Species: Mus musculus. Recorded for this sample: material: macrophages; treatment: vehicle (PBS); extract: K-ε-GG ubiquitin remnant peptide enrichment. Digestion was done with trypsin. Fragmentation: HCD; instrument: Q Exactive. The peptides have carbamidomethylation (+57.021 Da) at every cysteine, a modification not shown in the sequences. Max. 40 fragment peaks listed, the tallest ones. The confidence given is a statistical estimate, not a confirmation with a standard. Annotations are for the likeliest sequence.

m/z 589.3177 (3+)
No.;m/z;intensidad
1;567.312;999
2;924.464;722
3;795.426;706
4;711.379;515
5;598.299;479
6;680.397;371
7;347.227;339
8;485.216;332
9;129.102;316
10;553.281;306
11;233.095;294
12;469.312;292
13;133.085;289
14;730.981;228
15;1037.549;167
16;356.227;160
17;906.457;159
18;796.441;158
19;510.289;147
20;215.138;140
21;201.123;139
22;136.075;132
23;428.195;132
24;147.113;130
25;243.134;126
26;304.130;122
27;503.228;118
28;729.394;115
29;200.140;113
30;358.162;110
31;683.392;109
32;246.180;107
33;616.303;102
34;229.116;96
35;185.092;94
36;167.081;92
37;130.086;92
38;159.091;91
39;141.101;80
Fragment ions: 147.11 (y1), 246.18 (y2), 347.23 (y3), 510.29 (y4), 567.31 (y5), 680.40 (y6), 795.43 (y7), 924.46 (y8), 1037.55 (y9), 503.23 (b3), 729.39 (b5), 129.10 (y1-H2O), 130.09 (y1-NH3), 906.46 (y8-H2O), 485.22 (b3-H2O), 598.30 (b4-H2O), 711.38 (b5-H2O), 233.10 (a2), 201.12 (internal-TV), 215.14 (internal-LE-CO), 229.12 (internal-DL), 243.13 (internal-LE), 356.23 (internal-K[+114.0429]L), 358.16 (internal-LED), 469.31 (internal-K[+114.0429]LL), 136.08 (Y immonium)
Call: EMK[+114.0429]LLLEDLGYTVK [confident, 99%]
Mods: a diglycine remnant of ubiquitin on K3 | Molecular formula: C79H132N18O25S | Calculated monoisotopic mass: 1764.9332 Da | Mass error: -1.1 ppm | Matched intensity: 79% | Bonds covered: 10 of 13 | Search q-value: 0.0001 | From protein: Caspase-1 (Casp1, P29452) | Protein positions: 187-200 | Species: Mus musculus